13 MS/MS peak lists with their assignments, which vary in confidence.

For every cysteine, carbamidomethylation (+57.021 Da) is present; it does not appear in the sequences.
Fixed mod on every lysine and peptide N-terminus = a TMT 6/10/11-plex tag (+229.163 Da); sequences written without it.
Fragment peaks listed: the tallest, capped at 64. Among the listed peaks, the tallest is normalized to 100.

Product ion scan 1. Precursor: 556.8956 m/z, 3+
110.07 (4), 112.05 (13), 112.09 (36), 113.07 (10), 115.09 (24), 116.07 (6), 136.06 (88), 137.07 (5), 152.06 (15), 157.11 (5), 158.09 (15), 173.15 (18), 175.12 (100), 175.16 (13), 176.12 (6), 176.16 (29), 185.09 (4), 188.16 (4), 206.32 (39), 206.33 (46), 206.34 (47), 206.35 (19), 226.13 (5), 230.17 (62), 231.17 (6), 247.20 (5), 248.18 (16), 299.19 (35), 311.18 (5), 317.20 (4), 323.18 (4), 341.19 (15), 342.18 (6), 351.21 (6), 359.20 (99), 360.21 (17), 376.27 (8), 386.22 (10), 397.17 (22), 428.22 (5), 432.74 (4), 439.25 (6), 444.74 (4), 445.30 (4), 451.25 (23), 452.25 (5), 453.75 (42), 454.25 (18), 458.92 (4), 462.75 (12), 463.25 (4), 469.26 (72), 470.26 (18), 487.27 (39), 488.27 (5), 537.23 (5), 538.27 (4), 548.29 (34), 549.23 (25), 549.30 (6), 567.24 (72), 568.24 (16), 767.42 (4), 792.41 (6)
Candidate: S(ph)ST(ph)PPRQS(ph)PSR
Estimated confidence: tentative, 50%
Close rivals: SS(ph)T(ph)PPRQS(ph)PSR - tentative, 45%
Peak assignments (best match):
110.07 4 none
112.05 13 none
112.09 36 none
113.07 10 none
115.09 24 none
116.07 6 none
136.06 88 none
137.07 5 none
152.06 15 none
157.11 5 y1-H2O
158.09 15 y1-NH3
173.15 18 none
175.12 100 y1
175.16 13 none
176.12 6 none
176.16 29 none
185.09 4 none
188.16 4 none
206.32 39 none
206.33 46 none
206.34 47 none
206.35 19 none
226.13 5 none
230.17 62 none
231.17 6 none
247.20 5 none
248.18 16 none
299.19 35 none
311.18 5 none
317.20 4 none
323.18 4 none
341.19 15 y3-H2O
342.18 6 none
351.21 6 none
359.20 99 y3
360.21 17 y3 isotope
376.27 8 none
386.22 10 b2-H3PO4
397.17 22 b1
428.22 5 y4-H3PO4
432.74 4 none
439.25 6 none
444.74 4 none
445.30 4 none
451.25 23 none
452.25 5 none
453.75 42 none
454.25 18 y7++
458.92 4 none
462.75 12 none
463.25 4 none
469.26 72 none
470.26 18 none
487.27 39 none
488.27 5 none
537.23 5 none
538.27 4 none
548.29 34 none
549.23 25 none
549.30 6 none
567.24 72 b3-H3PO4
568.24 16 b3-H3PO4 isotope
767.42 4 none
792.41 6 none

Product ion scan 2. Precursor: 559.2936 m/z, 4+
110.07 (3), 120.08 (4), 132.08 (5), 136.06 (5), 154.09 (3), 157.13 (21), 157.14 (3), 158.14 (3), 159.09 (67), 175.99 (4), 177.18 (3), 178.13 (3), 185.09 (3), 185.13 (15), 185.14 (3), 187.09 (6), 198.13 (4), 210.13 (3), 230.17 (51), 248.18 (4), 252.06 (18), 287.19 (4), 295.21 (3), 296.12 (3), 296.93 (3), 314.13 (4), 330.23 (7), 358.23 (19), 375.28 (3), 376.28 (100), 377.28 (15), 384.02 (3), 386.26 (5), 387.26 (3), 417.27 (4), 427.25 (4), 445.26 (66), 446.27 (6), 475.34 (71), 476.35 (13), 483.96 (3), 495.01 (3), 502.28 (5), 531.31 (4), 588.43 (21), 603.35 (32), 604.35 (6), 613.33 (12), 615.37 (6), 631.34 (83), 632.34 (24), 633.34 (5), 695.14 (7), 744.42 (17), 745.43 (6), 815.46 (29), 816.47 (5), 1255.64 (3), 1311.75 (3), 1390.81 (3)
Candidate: SS(ph)Y(ph)PGKT(ph)ALRVK
Estimated confidence: speculative, 35%
Close rivals: S(ph)SY(ph)PGKT(ph)ALRVK - speculative, 35%
Peak assignments (best match):
110.07 3 none
120.08 4 none
132.08 5 none
136.06 5 none
154.09 3 none
157.13 21 none
157.14 3 none
158.14 3 none
159.09 67 b1++
175.99 4 none
177.18 3 none
178.13 3 none
185.09 3 none
185.13 15 none
185.14 3 none
187.09 6 none
198.13 4 none
210.13 3 none
230.17 51 none
248.18 4 none
252.06 18 none
287.19 4 none
295.21 3 none
296.12 3 none
296.93 3 none
314.13 4 none
330.23 7 none
358.23 19 y1-H2O
375.28 3 none
376.28 100 y1
377.28 15 y1 isotope
384.02 3 none
386.26 5 b2-H3PO4
387.26 3 none
417.27 4 none
427.25 4 none
445.26 66 none
446.27 6 none
475.34 71 y2
476.35 13 y2 isotope
483.96 3 none
495.01 3 none
502.28 5 none
531.31 4 none
588.43 21 none
603.35 32 none
604.35 6 none
613.33 12 y3-H2O
615.37 6 none
631.34 83 y3
632.34 24 y3 isotope
633.34 5 none
695.14 7 none
744.42 17 y4
745.43 6 none
815.46 29 y5
816.47 5 y5 isotope
1255.64 3 none
1311.75 3 none
1390.81 3 none

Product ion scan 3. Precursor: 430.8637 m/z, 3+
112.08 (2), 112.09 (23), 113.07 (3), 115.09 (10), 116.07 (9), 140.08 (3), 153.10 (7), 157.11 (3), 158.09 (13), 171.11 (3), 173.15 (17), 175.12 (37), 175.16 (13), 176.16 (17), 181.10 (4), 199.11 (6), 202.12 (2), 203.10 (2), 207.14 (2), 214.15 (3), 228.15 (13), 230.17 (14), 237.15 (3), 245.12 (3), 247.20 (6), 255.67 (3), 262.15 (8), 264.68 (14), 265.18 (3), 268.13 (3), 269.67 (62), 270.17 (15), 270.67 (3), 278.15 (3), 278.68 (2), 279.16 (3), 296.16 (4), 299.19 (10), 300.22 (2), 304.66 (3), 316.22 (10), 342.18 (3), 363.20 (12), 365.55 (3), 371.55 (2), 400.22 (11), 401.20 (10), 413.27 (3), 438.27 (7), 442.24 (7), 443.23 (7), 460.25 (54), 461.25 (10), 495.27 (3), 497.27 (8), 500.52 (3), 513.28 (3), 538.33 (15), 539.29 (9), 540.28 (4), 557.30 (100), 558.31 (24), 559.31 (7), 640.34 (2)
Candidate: S(ph)RT(ph)PPTSR
Estimated confidence: firm, 99%
Chemical formula: C44[13C]4H86N15[15N]O21P2; Residues the ladder does not order: S1-T3
Peak assignments:
112.08 2 none
112.09 23 none
113.07 3 none
115.09 10 none
116.07 9 none
140.08 3 none
153.10 7 none
157.11 3 y1-H2O
158.09 13 y1-NH3
171.11 3 none
173.15 17 none
175.12 37 y1
175.16 13 none
176.16 17 none
181.10 4 none
199.11 6 none
202.12 2 none
203.10 2 none
207.14 2 none
214.15 3 none
228.15 13 b2-H3PO4++
230.17 14 none
237.15 3 none
245.12 3 y2-NH3
247.20 6 none
255.67 3 none
262.15 8 y2
264.68 14 none
265.18 3 none
268.13 3 none
269.67 62 none
270.17 15 y5-H2O++
270.67 3 none
278.15 3 none
278.68 2 none
279.16 3 y5++
296.16 4 none
299.19 10 none
300.22 2 none
304.66 3 none
316.22 10 none
342.18 3 none
363.20 12 y3
365.55 3 none
371.55 2 none
400.22 11 none
401.20 10 none
413.27 3 none
438.27 7 none
442.24 7 none
443.23 7 none
460.25 54 y4
461.25 10 y4 isotope
495.27 3 none
497.27 8 none
500.52 3 none
513.28 3 none
538.33 15 none
539.29 9 none
540.28 4 none
557.30 100 y5
558.31 24 y5 isotope
559.31 7 none
640.34 2 y6-H3PO4

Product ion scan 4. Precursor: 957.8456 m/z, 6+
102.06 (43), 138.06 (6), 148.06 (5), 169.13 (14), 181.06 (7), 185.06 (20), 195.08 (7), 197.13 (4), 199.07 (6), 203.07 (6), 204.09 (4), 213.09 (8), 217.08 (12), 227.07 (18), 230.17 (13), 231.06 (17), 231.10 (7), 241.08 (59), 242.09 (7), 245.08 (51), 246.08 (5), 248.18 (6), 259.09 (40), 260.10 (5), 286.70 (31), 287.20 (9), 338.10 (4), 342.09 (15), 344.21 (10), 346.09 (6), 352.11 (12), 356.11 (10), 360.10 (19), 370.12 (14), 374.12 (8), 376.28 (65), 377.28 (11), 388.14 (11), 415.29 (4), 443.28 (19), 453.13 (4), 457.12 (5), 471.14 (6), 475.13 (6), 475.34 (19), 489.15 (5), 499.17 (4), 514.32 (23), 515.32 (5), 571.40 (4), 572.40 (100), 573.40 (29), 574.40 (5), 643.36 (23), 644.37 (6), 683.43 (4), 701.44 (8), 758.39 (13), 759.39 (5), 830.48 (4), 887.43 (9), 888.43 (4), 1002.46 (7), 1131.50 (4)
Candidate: no peptide assigned

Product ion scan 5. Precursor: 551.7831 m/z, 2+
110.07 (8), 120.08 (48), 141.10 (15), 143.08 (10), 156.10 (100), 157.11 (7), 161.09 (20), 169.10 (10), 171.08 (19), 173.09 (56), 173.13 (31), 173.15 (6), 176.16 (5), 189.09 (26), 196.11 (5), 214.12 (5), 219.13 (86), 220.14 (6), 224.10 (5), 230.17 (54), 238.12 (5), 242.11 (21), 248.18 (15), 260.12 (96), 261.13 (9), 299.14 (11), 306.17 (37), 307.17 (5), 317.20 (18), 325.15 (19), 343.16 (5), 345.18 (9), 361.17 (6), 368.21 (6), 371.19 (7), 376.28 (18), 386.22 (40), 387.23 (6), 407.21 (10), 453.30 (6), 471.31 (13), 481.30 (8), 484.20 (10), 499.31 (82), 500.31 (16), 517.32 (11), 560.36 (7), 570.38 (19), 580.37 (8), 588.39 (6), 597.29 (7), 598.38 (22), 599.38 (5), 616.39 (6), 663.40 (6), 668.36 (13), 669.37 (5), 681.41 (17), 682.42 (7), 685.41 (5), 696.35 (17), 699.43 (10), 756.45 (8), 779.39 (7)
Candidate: SS(ph)TVLSTV
Estimated confidence: fair, 70%
Close rivals: SSTVLS(ph)TV - speculative, 10%
Peak assignments (best match):
110.07 8 none
120.08 48 none
141.10 15 none
143.08 10 none
156.10 100 none
157.11 7 none
161.09 20 none
169.10 10 none
171.08 19 none
173.09 56 none
173.13 31 none
173.15 6 none
176.16 5 none
189.09 26 none
196.11 5 none
214.12 5 none
219.13 86 y2
220.14 6 none
224.10 5 none
230.17 54 none
238.12 5 none
242.11 21 none
248.18 15 none
260.12 96 none
261.13 9 none
299.14 11 none
306.17 37 y3
307.17 5 none
317.20 18 b1
325.15 19 none
343.16 5 none
345.18 9 none
361.17 6 none
368.21 6 none
371.19 7 none
376.28 18 none
386.22 40 b2-H3PO4
387.23 6 b2-H3PO4 isotope
407.21 10 none
453.30 6 none
471.31 13 none
481.30 8 none
484.20 10 b2
499.31 82 none
500.31 16 none
517.32 11 none
560.36 7 none
570.38 19 none
580.37 8 none
588.39 6 none
597.29 7 none
598.38 22 none
599.38 5 none
616.39 6 none
663.40 6 none
668.36 13 none
669.37 5 none
681.41 17 none
682.42 7 none
685.41 5 none
696.35 17 none
699.43 10 b5-H3PO4
756.45 8 none
779.39 7 b5-H2O

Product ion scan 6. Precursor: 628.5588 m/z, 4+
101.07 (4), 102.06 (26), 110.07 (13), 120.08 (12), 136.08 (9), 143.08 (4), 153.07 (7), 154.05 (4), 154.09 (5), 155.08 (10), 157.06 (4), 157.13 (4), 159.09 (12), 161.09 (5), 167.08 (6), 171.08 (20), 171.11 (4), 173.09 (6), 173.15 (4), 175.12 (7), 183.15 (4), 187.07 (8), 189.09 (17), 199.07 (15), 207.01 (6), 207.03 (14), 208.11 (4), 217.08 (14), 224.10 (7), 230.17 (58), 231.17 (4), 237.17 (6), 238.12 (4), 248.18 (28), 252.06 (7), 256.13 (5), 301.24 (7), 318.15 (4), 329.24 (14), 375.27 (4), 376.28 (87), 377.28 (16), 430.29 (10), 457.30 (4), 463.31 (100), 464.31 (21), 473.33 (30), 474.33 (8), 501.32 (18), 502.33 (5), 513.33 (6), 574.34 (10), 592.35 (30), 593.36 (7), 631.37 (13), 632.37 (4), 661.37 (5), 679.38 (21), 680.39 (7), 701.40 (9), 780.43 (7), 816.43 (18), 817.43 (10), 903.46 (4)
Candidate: unassigned

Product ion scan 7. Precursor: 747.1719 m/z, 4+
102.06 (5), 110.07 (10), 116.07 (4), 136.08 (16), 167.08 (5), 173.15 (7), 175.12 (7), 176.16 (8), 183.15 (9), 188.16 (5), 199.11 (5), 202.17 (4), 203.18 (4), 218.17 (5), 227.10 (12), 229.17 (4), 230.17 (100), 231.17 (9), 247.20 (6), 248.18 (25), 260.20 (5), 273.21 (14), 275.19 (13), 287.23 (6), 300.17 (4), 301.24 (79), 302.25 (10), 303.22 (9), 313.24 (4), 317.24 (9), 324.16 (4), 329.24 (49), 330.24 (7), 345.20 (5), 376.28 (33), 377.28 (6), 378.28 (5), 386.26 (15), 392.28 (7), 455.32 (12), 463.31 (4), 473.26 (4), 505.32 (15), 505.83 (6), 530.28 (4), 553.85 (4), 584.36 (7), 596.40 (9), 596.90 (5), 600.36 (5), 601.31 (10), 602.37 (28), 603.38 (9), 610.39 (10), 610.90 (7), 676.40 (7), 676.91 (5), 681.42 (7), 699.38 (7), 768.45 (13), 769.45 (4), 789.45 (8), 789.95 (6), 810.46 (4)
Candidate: unidentified

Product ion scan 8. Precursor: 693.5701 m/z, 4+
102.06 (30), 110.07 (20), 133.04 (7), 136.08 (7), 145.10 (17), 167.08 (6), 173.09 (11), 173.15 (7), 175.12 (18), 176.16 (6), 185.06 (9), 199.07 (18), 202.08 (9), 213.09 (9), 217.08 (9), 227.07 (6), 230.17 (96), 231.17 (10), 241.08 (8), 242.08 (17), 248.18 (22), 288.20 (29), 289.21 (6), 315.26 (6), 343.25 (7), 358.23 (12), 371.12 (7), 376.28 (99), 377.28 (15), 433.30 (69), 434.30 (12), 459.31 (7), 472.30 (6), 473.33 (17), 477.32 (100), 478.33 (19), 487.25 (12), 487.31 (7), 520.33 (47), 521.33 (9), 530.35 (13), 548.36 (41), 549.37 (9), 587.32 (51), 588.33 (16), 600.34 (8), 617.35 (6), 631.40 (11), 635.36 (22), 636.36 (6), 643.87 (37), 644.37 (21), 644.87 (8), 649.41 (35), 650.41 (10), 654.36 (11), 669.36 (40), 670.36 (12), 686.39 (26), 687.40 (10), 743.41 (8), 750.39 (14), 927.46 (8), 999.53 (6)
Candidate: PCLS(ph)PKS(ph)DCENSETATK
Estimated confidence: tentative, 45%
Close rivals: PCLS(ph)PKSDCENS(ph)ETATK - speculative, 35%; PCLSPKS(ph)DCENS(ph)ETATK - speculative, 15%
Peak assignments (best match):
102.06 30 none
110.07 20 none
133.04 7 none
136.08 7 none
145.10 17 none
167.08 6 none
173.09 11 none
173.15 7 none
175.12 18 none
176.16 6 none
185.06 9 none
199.07 18 none
202.08 9 none
213.09 9 none
217.08 9 none
227.07 6 none
230.17 96 none
231.17 10 none
241.08 8 none
242.08 17 none
248.18 22 none
288.20 29 none
289.21 6 none
315.26 6 none
343.25 7 none
358.23 12 y1-H2O
371.12 7 none
376.28 99 y1
377.28 15 y1 isotope
433.30 69 y6++
434.30 12 none
459.31 7 none
472.30 6 none
473.33 17 none
477.32 100 y2
478.33 19 y2 isotope
487.25 12 b2
487.31 7 none
520.33 47 none
521.33 9 none
530.35 13 y3-H2O
548.36 41 y3
549.37 9 y3 isotope
587.32 51 none
588.33 16 none
600.34 8 b3
617.35 6 none
631.40 11 y4-H2O
635.36 22 none
636.36 6 none
643.87 37 none
644.37 21 none
644.87 8 none
649.41 35 y4
650.41 10 y4 isotope
654.36 11 none
669.36 40 precursor-H3PO4++++
670.36 12 none
686.39 26 none
687.40 10 none
743.41 8 b8-H2O++
750.39 14 none
927.46 8 none
999.53 6 none

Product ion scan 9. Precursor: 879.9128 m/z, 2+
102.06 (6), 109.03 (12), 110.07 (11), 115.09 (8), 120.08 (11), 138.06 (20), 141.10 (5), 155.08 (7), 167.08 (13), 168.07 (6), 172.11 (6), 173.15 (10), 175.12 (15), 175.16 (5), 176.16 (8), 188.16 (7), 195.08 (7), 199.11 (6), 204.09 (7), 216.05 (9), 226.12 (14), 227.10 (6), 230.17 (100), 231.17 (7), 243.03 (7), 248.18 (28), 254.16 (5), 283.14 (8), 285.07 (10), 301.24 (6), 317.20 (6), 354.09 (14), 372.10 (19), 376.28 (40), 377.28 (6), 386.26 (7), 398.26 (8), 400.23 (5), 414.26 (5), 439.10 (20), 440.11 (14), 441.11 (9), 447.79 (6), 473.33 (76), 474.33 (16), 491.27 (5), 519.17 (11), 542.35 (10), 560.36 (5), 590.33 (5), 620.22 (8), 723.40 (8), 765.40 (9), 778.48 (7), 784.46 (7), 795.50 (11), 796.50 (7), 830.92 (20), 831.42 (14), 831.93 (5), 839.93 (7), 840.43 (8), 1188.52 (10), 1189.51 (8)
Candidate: SRS(ph)RS(ph)RS(ph)PK
Estimated confidence: tentative, 45%
Close rivals: S(ph)RS(ph)RSRS(ph)PK - speculative, 25%; S(ph)RSRS(ph)RS(ph)PK - speculative, 15%; S(ph)RS(ph)RS(ph)RSPK - speculative, 10%
Peak assignments (best match):
102.06 6 none
109.03 12 none
110.07 11 none
115.09 8 none
120.08 11 none
138.06 20 none
141.10 5 none
155.08 7 none
167.08 13 none
168.07 6 none
172.11 6 none
173.15 10 none
175.12 15 none
175.16 5 none
176.16 8 none
188.16 7 none
195.08 7 none
199.11 6 none
204.09 7 none
216.05 9 none
226.12 14 none
227.10 6 none
230.17 100 none
231.17 7 none
243.03 7 none
248.18 28 none
254.16 5 none
283.14 8 none
285.07 10 none
301.24 6 none
317.20 6 b1
354.09 14 none
372.10 19 none
376.28 40 y1
377.28 6 y1 isotope
386.26 7 none
398.26 8 none
400.23 5 none
414.26 5 none
439.10 20 none
440.11 14 none
441.11 9 none
447.79 6 none
473.33 76 y2 or b2
474.33 16 none
491.27 5 none
519.17 11 none
542.35 10 b3-H3PO4 or y3-H3PO4
560.36 5 none
590.33 5 none
620.22 8 none
723.40 8 none
765.40 9 none
778.48 7 none
784.46 7 none
795.50 11 none
796.50 7 none
830.92 20 precursor-H3PO4++
831.42 14 none
831.93 5 none
839.93 7 none
840.43 8 none
1188.52 10 y7-H3PO4 or b7-H3PO4
1189.51 8 none

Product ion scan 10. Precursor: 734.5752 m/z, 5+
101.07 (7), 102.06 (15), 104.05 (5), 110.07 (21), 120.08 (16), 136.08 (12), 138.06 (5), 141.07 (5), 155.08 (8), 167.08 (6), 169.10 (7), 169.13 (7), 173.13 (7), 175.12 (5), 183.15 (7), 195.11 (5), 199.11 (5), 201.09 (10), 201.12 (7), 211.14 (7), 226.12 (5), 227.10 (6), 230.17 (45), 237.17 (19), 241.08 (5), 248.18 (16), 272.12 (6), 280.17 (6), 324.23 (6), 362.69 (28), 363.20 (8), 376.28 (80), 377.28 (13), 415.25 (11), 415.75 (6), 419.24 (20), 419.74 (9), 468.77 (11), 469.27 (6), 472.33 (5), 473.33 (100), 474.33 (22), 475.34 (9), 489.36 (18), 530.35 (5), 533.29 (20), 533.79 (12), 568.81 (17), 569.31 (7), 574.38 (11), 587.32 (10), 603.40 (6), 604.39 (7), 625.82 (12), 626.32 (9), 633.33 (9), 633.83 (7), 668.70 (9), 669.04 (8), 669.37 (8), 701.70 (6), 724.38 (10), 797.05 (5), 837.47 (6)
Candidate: unassigned

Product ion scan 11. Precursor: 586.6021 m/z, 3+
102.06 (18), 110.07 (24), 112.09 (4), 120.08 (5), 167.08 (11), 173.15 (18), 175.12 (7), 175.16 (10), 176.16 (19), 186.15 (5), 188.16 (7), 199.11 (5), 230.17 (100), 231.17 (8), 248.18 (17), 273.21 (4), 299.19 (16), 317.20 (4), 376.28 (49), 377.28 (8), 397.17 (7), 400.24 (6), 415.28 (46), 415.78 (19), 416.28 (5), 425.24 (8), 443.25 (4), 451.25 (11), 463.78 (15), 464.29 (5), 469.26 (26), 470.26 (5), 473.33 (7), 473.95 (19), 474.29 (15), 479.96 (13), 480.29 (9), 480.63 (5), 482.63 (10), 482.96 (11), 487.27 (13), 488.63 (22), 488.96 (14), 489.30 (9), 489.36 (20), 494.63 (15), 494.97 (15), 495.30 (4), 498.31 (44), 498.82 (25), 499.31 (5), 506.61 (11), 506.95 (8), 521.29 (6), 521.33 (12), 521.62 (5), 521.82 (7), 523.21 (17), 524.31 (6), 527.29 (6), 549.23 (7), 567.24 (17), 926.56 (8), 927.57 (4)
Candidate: S(ph)TS(ph)PS(ph)PSRLK
Estimated confidence: tentative, 60%
Close rivals: ST(ph)S(ph)PS(ph)PSRLK - speculative, 15%; S(ph)T(ph)SPS(ph)PSRLK - speculative, 10%
Peak assignments (best match):
102.06 18 none
110.07 24 none
112.09 4 none
120.08 5 none
167.08 11 none
173.15 18 none
175.12 7 none
175.16 10 none
176.16 19 none
186.15 5 none
188.16 7 none
199.11 5 none
230.17 100 none
231.17 8 none
248.18 17 none
273.21 4 none
299.19 16 none
317.20 4 none
376.28 49 y1
377.28 8 y1 isotope
397.17 7 b1
400.24 6 b2-H3PO4
415.28 46 y5++
415.78 19 none
416.28 5 none
425.24 8 none
443.25 4 none
451.25 11 none
463.78 15 none
464.29 5 none
469.26 26 none
470.26 5 none
473.33 7 none
473.95 19 none
474.29 15 none
479.96 13 none
480.29 9 b2-H2O
480.63 5 none
482.63 10 none
482.96 11 none
487.27 13 none
488.63 22 none
488.96 14 none
489.30 9 none
489.36 20 y2
494.63 15 none
494.97 15 none
495.30 4 none
498.31 44 b2
498.82 25 y6++
499.31 5 none
506.61 11 none
506.95 8 none
521.29 6 none
521.33 12 none
521.62 5 none
521.82 7 none
523.21 17 none
524.31 6 none
527.29 6 none
549.23 7 none
567.24 17 b3-H3PO4
926.56 8 none
927.57 4 none

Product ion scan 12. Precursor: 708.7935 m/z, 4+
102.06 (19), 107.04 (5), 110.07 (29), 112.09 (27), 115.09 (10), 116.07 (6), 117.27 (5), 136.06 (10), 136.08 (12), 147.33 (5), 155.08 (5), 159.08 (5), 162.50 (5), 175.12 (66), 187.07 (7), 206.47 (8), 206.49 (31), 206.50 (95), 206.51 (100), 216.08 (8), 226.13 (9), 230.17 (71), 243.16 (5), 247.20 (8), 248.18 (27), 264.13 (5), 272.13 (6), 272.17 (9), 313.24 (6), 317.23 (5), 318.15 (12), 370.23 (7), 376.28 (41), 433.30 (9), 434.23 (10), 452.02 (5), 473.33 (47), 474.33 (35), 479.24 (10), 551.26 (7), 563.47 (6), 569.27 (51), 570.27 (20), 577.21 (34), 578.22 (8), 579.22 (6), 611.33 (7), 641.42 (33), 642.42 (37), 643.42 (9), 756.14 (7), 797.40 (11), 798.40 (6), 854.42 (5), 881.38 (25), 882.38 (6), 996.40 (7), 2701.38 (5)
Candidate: unidentified

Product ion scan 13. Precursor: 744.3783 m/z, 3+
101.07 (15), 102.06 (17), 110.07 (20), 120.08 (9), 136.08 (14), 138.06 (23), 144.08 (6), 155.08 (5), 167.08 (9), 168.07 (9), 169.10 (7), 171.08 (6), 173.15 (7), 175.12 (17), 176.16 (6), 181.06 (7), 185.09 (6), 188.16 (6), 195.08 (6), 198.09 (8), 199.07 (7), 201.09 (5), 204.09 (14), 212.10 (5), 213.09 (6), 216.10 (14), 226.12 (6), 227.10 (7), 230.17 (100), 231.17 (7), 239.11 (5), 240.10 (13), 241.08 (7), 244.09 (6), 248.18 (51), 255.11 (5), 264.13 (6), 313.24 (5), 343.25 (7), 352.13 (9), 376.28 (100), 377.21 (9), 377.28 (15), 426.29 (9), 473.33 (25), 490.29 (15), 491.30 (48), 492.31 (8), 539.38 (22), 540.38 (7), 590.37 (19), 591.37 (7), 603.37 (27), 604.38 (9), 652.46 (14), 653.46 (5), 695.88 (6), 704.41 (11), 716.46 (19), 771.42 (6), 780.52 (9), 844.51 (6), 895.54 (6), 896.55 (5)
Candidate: LT(ph)QAKS(ph)S(ph)TLINK
Estimated confidence: tentative, 40%
Close rivals: LT(ph)QAKSS(ph)T(ph)LINK - speculative, 30%; LT(ph)QAKS(ph)ST(ph)LINK - speculative, 20%
Peak assignments (best match):
101.07 15 none
102.06 17 none
110.07 20 none
120.08 9 none
136.08 14 none
138.06 23 none
144.08 6 none
155.08 5 none
167.08 9 none
168.07 9 none
169.10 7 none
171.08 6 none
173.15 7 none
175.12 17 none
176.16 6 none
181.06 7 none
185.09 6 none
188.16 6 none
195.08 6 none
198.09 8 none
199.07 7 none
201.09 5 none
204.09 14 none
212.10 5 none
213.09 6 none
216.10 14 none
226.12 6 none
227.10 7 none
230.17 100 none
231.17 7 none
239.11 5 none
240.10 13 none
241.08 7 none
244.09 6 none
248.18 51 none
255.11 5 none
264.13 6 none
313.24 5 none
343.25 7 b1
352.13 9 none
376.28 100 y1
377.21 9 y1 isotope
377.28 15 none
426.29 9 b2-H3PO4
473.33 25 none
490.29 15 y2
491.30 48 none
492.31 8 none
539.38 22 none
540.38 7 none
590.37 19 none
591.37 7 none
603.37 27 y3
604.38 9 y3 isotope
652.46 14 none
653.46 5 none
695.88 6 none
704.41 11 none
716.46 19 y4
771.42 6 none
780.52 9 none
844.51 6 none
895.54 6 none
896.55 5 none

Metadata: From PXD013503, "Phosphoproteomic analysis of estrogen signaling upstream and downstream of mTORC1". Species sampled: Homo sapiens. The instrument was Q Exactive. Expect fragment mass errors of up to 0.5 m/z.